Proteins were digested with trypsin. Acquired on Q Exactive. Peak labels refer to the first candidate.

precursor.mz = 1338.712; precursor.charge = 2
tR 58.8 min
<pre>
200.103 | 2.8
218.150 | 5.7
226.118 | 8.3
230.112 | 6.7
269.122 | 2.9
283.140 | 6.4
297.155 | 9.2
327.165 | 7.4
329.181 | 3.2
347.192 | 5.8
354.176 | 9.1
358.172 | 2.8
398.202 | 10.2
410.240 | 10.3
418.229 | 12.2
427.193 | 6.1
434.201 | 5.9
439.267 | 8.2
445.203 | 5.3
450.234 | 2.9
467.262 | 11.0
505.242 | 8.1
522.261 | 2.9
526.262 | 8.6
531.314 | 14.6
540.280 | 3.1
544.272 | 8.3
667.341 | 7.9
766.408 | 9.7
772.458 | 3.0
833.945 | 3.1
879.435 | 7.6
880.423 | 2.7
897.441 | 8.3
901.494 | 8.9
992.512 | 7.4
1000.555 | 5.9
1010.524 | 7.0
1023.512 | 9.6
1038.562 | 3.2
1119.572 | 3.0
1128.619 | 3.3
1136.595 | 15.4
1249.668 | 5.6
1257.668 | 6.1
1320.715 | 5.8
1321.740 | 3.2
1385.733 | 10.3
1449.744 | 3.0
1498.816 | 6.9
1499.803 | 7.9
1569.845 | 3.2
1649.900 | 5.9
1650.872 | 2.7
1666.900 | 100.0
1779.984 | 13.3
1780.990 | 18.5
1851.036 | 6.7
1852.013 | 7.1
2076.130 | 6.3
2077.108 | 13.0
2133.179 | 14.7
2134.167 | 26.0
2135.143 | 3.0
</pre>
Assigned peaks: internal AQ at 200.103, y2 at 218.150, internal PQ at 226.118, b3 at 230.112, internal GPQ at 283.140, internal PQA at 297.155, y3-H2O at 329.181, y3 at 347.192, internal GPQA at 354.176, b4 at 358.172, internal PQAL at 410.240, y4 at 418.229, b5-H2O at 427.193, b5 at 445.203, b6-H2O at 526.262, y5 at 531.314, b6 at 544.272, internal PALQEQ at 667.341, y7 at 772.458, y15²⁺ at 833.945, b10-H2O at 879.435, b10-NH3 at 880.423, b10 at 897.441, y8 at 901.494, b11-H2O at 992.512, y9 at 1000.555, b11 at 1010.524, y19²⁺ at 1038.562, y10 at 1128.619, y11 at 1257.668, y12 at 1385.733, y13 at 1498.816, y14 at 1569.845, y15 at 1666.900, y16 at 1779.984, y16 M+1 at 1780.990, y17 at 1851.036, y19 at 2076.130, y20 at 2133.179, y20 M+1 at 2134.167
Call: SAAQSVGPQALPALQEQVEQIIAEAK [0.50] / SAAQSVGPQALPALQEQVEQILAEAK [0.50]
Leucine and isoleucine cannot be told apart here.
Observed mass: 2675.409 Da